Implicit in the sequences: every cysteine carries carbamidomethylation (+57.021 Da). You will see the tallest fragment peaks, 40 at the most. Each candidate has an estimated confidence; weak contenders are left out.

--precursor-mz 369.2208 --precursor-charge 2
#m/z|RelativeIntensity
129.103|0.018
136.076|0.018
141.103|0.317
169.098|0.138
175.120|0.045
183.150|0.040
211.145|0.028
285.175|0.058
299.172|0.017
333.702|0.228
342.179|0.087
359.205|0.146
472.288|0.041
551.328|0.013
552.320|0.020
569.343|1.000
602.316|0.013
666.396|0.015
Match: APPLPSR [low]; alternatively APPIPSR [low]
Mass alone cannot separate the I and L versions.
Interpreted peaks (first sequence):
y1	175.120
y3	359.205
y4	472.288
y5	569.343
y5 2+	285.175
y6	666.396
y6 2+	333.702
b2	169.098
y3-NH3	342.179
y5-H2O	551.328
y5-NH3	552.320
a2	141.103
internal-PL-CO	183.150
internal-PL	211.145

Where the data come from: Derived from Homo sapiens. The protease here was trypsin. Fragmented using HCD.